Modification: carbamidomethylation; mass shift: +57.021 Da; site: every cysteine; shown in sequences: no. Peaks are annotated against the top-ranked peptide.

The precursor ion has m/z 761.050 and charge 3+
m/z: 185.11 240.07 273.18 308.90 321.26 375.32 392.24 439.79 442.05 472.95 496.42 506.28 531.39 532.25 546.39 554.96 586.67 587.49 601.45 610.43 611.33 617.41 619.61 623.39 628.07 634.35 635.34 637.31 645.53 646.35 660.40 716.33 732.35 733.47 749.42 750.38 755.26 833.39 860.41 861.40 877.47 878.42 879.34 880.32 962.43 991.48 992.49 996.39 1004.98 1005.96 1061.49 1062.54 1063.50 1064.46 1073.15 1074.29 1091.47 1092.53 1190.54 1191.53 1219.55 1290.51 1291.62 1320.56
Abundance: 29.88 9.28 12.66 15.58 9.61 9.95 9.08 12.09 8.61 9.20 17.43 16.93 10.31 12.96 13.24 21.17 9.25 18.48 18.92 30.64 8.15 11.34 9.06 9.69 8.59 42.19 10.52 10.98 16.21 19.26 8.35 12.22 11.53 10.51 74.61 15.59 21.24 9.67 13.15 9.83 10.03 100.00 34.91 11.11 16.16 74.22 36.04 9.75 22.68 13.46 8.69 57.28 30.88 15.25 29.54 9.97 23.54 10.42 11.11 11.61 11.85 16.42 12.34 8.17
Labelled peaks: 185.11 -> y1 +R[+10.0083], 321.26 -> y2 +K[+8.0142], 392.24 -> y3 +A, 506.28 -> y4 +N, 634.35 -> y5 +Q, 749.42 -> y6 +D, 878.42 -> y7 +E, 439.79 -> y7++, 991.48 -> y8 +L, 496.42 -> y8++, 1062.54 -> y9 +A, 532.25 -> y9++, 1190.54 -> y10 +Q, 660.40 -> y11++ +E, 1004.98 -> y17++, 1073.15 -> y18++ +K[+8.0142], 273.18 -> b2 +K[+8.0142]K[+8.0142], 732.35 -> b6, 833.39 -> b7 +T, 962.43 -> b8 +E, 1091.47 -> b9 +E, 1219.55 -> b10 +Q, 610.43 -> b10++, 1290.51 -> b11 +A, 860.41 -> y7-H2O, 601.45 -> b10-H2O++, 375.32 -> y6++ or y3-NH3, 546.39 -> b9++ or y14+++, 755.26 -> parent-H2O+++, 635.34 -> y5 M+1, 750.38 -> y6 M+1, 879.34 -> y7 M+1, 992.49 -> y8 M+1, 1063.50 -> y9 M+1, 1092.53 -> b9 M+1, 1291.62 -> b11 M+1
Suggested sequence: K[+8.0142]K[+8.0142]EENSTEEQALEDQNAK[+8.0142]R[+10.0083] (prob. 99%)
Modified residues: a heavy SILAC label on K1, a heavy SILAC label on K2, a heavy SILAC label on K18 and a heavy SILAC label on R19
Theoretical neutral mass: 2280.1283 Da
Matched intensity: 73%
Protein: Something about silencing protein 10 (UTP3, Q9NQZ2)
Residues the ladder does not order: E3-S6

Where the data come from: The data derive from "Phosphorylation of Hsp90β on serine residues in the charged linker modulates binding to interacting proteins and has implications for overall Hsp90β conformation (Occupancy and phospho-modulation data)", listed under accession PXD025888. Sample species: Homo sapiens. MS used: Orbitrap Fusion. The fragment scans are low resolution (about ±0.5 m/z).